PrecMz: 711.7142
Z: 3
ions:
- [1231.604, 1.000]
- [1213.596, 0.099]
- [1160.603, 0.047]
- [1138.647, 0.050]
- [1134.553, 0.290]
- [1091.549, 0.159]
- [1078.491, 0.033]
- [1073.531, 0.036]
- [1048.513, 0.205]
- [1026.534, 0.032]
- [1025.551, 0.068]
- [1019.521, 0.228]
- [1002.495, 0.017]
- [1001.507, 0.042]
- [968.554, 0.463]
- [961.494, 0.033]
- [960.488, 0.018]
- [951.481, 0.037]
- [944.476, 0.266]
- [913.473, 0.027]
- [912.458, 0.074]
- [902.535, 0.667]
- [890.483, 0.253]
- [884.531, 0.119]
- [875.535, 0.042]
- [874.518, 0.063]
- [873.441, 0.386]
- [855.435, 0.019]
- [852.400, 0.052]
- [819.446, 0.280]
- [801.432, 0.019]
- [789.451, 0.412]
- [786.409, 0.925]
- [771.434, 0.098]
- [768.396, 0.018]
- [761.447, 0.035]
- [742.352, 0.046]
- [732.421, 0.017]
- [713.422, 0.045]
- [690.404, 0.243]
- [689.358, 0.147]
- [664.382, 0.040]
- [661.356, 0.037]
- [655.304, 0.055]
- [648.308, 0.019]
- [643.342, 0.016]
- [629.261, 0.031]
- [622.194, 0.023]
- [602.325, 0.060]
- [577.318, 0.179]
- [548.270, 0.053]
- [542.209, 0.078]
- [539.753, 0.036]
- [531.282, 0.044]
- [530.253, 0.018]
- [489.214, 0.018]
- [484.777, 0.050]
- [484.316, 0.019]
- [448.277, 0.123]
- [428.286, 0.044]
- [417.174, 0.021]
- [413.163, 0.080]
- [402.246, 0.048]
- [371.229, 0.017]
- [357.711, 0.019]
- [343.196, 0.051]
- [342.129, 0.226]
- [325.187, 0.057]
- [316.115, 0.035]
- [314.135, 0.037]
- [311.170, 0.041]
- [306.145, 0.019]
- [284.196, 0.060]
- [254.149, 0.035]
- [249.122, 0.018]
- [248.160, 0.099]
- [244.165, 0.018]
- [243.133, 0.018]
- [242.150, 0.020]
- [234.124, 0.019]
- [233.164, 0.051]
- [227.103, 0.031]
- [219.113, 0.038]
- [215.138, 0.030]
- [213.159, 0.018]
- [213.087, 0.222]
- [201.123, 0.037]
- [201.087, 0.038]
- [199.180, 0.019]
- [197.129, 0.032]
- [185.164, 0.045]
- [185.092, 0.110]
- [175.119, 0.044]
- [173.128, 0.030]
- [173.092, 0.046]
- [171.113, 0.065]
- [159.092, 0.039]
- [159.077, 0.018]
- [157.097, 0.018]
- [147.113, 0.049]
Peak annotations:
ion	m/z
y1	147.11
y2	248.16
y4	448.28
y5	577.32
y6	690.40
y7	819.45
y8	890.48
y9	1019.52
y10	1134.55
y11	1231.60
b4	484.32
b7	789.45
b8	902.54
y7-18	801.43
y9-18	1001.51
y9-17	1002.50
y11-18	1213.60
b6-18^2	357.71
b7-18	771.43
b8-18	884.53
int. TG	159.08
int. GI	171.11
int. EA-28	173.09
int. SL-28	173.13
int. PD-28	185.09
int. LT-18	197.13
int. EA	201.09
int. SL	201.12
int. PD	213.09
int. LT	215.14
int. LE	243.13
int. FT	249.12
int. FTG	306.15
int. DEA	316.12
int. PDE	342.13
int. PDEAE	542.21
Top candidate: KLLEFTGIPDEAEIESLTK
P(correct): 0.99
Molecular formula: C96H157N21O33
Theoretical neutral mass: 2132.1253 Da
Cleavages seen: 12 of 18
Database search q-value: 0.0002
Organism: Sordaria macrospora

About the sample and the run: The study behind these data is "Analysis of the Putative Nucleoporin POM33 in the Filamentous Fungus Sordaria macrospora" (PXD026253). This sample is of Sordaria macrospora origin. Mycelium grown 3 d in liquid BMM; anti-TagRFP-T immunoprecipitation on Protein G Dynabeads; SDS-PAGE, lanes cut into 4 pieces, tryptic in-gel digestion, C18 StageTips; nanoLC C18 94 min gradient, Q Exactive HF, top10 HCD DDA; MaxQuant LFQ. Cleaved with trypsin. Instrument = Q Exactive HF. The software merged each recognised isotope cluster into one peak at charge 1.